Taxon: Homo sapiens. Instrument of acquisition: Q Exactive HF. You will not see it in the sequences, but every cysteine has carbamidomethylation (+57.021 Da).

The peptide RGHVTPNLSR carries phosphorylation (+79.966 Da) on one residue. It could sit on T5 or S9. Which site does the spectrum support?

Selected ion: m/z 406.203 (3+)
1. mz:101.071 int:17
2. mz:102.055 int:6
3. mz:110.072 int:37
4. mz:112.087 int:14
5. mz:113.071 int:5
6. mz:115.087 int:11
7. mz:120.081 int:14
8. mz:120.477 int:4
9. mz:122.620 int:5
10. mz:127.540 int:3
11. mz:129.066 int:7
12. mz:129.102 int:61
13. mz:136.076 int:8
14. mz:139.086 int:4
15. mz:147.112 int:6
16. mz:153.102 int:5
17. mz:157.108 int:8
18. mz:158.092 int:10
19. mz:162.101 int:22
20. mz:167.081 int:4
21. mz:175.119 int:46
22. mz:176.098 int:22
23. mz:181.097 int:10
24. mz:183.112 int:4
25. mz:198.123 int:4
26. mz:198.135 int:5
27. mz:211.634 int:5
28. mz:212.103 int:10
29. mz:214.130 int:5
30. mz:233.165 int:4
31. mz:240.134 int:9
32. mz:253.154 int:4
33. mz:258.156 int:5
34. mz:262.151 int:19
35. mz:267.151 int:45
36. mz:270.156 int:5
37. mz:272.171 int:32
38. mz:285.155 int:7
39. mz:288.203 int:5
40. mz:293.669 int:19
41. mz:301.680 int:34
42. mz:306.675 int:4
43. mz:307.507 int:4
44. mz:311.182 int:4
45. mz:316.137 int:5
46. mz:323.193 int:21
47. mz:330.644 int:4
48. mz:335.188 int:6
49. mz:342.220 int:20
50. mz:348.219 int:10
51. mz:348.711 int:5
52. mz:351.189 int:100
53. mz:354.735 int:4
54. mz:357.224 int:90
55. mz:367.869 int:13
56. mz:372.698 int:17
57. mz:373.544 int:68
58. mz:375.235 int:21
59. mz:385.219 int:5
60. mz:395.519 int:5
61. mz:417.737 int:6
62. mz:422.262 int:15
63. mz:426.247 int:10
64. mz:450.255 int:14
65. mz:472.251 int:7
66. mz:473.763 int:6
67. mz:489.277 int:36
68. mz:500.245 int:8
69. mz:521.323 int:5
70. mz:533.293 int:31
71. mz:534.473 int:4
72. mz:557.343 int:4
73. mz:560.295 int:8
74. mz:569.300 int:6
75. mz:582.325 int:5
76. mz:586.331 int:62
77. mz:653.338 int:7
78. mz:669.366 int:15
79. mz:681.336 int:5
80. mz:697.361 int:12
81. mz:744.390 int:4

Supporting ion data: y(3) at 375.235, y(4) at 489.277 and y(5) at 586.331. Fit: T5, not S9. It sits on T5: RGHVT(+79.97)PNLSR.

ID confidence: very strong
What each peak is: 110.072 [Imm-H]; 112.087 [Imm-R-NH3]; 157.108 [y(1)-H2O]; 158.092 [y(1)-NH3]; 175.119 [y(1)]; 176.098 [b(3)(2+)]; 212.103 [internal PN]; 214.130 [b(2)]; 262.151 [y(2)]; 267.151 [b(5)-H3PO4(2+)]; 285.155 [y(5)-NH3(2+)]; 293.669 [y(5)(2+)]; 316.137 [b(5)(2+)]; 323.193 [a(3)]; 335.188 [y(6)-H3PO4(2+)]; 351.189 [b(3)]; 357.224 [y(3)-H2O]; 372.698 [b(7)-H3PO4(2+)]; 373.544 [precursor-H3PO4(3+)]; 375.235 [y(3)]; 422.262 [a(4)]; 450.255 [b(4)]; 472.251 [y(4)-NH3]; 489.277 [y(4)]; 533.293 [b(5)-H3PO4]; 569.300 [y(5)-NH3]; 586.331 [y(5)]; 669.366 [y(6)-H3PO4]; 744.390 [b(7)-H3PO4]